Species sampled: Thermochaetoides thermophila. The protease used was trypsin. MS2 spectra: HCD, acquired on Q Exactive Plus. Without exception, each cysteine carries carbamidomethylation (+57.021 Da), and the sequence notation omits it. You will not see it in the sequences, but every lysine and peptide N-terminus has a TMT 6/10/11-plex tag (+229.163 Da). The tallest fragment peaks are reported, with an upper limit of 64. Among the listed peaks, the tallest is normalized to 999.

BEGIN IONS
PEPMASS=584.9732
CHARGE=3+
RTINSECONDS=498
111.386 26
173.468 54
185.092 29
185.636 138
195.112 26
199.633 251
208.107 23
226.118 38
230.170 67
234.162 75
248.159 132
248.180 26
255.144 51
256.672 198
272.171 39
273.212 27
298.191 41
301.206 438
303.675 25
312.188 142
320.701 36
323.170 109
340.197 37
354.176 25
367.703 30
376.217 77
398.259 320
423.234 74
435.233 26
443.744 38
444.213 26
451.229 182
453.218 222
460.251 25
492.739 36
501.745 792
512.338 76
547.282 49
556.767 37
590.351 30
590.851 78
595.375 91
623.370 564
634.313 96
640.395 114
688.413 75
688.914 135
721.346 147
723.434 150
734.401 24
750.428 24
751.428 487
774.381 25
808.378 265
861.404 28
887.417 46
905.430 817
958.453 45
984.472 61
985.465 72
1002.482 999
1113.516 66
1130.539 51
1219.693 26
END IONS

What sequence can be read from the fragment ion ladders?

Precursor m/z 584.9732, charge 3+, neutral mass 1751.898 Da.

y ions read from the C-terminal end; the starting point is water plus a proton (19.018):
y2 272.171: +253.153 = possibly P + R
y4 460.251: +188.080 = possibly G + M, or S + T
y5 547.282: +87.031 = S
y6 634.313: +87.031 = S
y7 721.346: +87.033 = S
y8 808.378: +87.032 = S
y9 905.430: +97.052 = P
y10 1002.482: +97.052 = P
y11 1130.539: +128.057 = Q
Remaining mass between the last y ion and MH+: 622.37 = a gap of unknown composition

Here is the b series, read from the N-terminus and starting from a proton (1.007):
b1 301.206: +300.199 = A with the terminal +229.16
b2 398.259: +97.053 = P
b4 623.370: +225.111 = possibly P + Q
b5 751.428: +128.058 = Q

The steps fix AP<225.111>QPPSSSS<188.080><253.153>, where a mass stands for residues that they leave open.

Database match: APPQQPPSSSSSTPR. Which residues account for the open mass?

225.111: PQ, 225.111 by calculation
188.080: ST, 188.080 by calculation
253.153: PR, 253.154 by calculation
Whole peptide: calculated 1751.901 Da, measured 1751.898.

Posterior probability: 0.99
Fragment ions:
mz,ion
185.092,PS internal
195.112,PP internal
226.118,PQ internal
230.170,whole tag
255.144,y2-NH3
272.171,y2
273.212,a1
301.206,b1
323.170,PPQ internal
354.176,PQQ internal
398.259,b2
444.213,y9-H2O++
451.229,PPQQ internal
453.218,y9++
460.251,y4
492.739,y10-H2O++
501.745,y10++
547.282,y5
556.767,y11-H2O++
595.375,a4
623.370,b4
634.313,y6
721.346,y7
723.434,a5
734.401,b5-NH3
751.428,b5
808.378,y8
887.417,y9-H2O
905.430,y9
984.472,y10-H2O
985.465,y10-NH3
1002.482,y10
1113.516,y11-NH3
1130.539,y11